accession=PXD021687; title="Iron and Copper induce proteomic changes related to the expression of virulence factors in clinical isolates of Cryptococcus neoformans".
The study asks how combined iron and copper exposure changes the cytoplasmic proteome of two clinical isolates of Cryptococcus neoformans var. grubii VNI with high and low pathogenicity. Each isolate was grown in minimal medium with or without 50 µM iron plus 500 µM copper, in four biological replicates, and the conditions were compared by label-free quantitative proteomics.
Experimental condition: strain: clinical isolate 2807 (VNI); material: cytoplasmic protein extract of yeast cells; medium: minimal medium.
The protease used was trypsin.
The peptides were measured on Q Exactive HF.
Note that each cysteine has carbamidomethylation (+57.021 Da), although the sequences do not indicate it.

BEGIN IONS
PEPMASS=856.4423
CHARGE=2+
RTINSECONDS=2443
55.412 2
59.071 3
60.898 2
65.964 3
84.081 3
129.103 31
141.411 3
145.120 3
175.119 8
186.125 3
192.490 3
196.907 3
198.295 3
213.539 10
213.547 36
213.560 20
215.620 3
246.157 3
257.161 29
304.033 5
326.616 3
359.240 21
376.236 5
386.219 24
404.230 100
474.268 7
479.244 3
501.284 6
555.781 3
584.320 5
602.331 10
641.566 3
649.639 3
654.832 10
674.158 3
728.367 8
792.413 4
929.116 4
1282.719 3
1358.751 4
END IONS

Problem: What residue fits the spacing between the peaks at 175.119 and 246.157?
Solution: That is a gap of 71.038, so it matches alanine (A) (residue mass 71.037).

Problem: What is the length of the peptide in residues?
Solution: The peptide is 16 residues long.

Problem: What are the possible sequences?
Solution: AGKFPTPVSHSEDLAR - confident

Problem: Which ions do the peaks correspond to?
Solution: {"imm K-NH3": 84.081, "y1": 175.119, "int(GK)": 186.125, "y2": 246.157, "b3": 257.161, "y3": 359.240, "a4": 376.236, "b4-H2O": 386.219, "b4": 404.230, "y4": 474.268, "b5": 501.284, "y10++": 555.781, "b6-H2O": 584.320, "b6": 602.331, "y12++": 654.832, "y13++": 728.367, "y14++": 792.413}

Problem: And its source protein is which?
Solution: Ribosomal protein (CNAG_02144, J9VQI1), residues 140 to 155.

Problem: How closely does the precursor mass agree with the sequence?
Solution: +0.7 ppm, based on a calculated m/z of 856.4417.

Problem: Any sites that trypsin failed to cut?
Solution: Count: 1. Location: after K3.

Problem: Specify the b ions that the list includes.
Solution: b3, b4, b5 and b6.